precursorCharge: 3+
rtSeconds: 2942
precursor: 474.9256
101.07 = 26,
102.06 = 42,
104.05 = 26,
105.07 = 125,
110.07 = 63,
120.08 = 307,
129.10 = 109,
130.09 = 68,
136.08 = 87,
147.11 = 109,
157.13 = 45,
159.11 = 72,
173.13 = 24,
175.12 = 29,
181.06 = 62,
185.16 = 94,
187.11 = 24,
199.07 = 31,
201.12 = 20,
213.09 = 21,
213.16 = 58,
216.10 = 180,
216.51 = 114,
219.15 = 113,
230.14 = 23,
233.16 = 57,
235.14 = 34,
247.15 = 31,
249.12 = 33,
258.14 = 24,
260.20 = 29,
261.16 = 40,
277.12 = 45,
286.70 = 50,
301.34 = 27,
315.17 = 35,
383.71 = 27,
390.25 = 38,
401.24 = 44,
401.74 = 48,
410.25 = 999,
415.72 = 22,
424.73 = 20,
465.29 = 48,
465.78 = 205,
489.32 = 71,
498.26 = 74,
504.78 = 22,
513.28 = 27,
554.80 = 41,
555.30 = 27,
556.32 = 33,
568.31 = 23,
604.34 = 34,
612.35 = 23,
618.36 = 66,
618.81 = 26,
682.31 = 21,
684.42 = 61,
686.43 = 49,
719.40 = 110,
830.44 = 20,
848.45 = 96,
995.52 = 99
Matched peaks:
ion	m/z
Imm-Q	101.07
Imm-E	102.06
Imm-F	120.08
y1-H2O	129.10
y1-NH3	130.09
y1	147.11
int. VS-CO	159.11
int. VL-CO	185.16
int. VS	187.11
b2-NH3	199.07
int. VL	213.16
b2	216.10
int. LF-CO	233.16
int. FE-CO	249.12
int. LF	261.16
int. FE	277.12
b3	315.17
y3	390.25
y7-H2O++	415.72
y7++	424.73
y8++	498.26
y9++	554.80
y10++	604.34
y5	618.36
y6	719.40
y7-H2O	830.44
y7	848.45
y8	995.52
Best match: SQVLFETEVSRK
Match probability: 0.99
Theoretical neutral mass: 1421.7514 Da
Precursor error: +2.5 ppm
Intensity explained: 42%
Protein: Heat shock 70 kDa protein 13 (Hspa13, Q8BM72)
Location: 357-368
Protein's organism: Mus musculus
Measured neutral mass: 1421.755 Da
Stretches of unproven order: S1-Q2, E8-V9, S10-R11

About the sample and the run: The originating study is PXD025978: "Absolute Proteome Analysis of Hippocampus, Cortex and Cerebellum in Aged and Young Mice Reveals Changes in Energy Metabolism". The sample was obtained from Mus musculus. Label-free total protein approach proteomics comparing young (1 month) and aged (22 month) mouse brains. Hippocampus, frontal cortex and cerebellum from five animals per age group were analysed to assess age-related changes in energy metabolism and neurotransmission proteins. Proteins were digested with trypsin. Tandem mass spectra were obtained on Q Exactive HF by means of HCD fragmentation.